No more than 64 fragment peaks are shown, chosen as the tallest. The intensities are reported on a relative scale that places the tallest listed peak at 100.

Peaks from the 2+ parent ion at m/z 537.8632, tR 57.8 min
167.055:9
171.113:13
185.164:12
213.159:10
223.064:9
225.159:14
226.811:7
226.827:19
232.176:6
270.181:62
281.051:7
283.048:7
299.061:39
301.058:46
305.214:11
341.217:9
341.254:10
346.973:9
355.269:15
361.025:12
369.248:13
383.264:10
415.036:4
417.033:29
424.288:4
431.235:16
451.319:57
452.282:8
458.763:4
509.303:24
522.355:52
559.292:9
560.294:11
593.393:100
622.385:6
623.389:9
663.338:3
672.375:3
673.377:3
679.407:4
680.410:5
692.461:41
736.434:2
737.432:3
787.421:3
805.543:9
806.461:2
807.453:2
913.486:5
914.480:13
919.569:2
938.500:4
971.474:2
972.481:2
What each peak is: 451.319 [y1+ +K[+304.2071]]; 522.355 [y2+ +A]; 593.393 [y3+ +A]; 692.461 [y4+ +V]; 805.543 [y5+ +L]; 171.113 [b2+ +IG]; 270.181 [b3+ +V]; 383.264 [b4+ +L]; 355.269 [a4+]; 185.164 [internal-VL-CO]; 213.159 [internal-VL]; 369.248 [internal-GVLV]; 305.214 [intact tag]
Rank 1: IGVLVAAK[+304.2071], 99%
Modifications: a TMTpro tag on K8
Monoisotopic mass: 1073.7133 Da
Share of listed intensity explained: 51%
Neutral mass: 1073.712 Da

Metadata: Cleavage enzyme: trypsin. MS instrument: Orbitrap Fusion Lumos.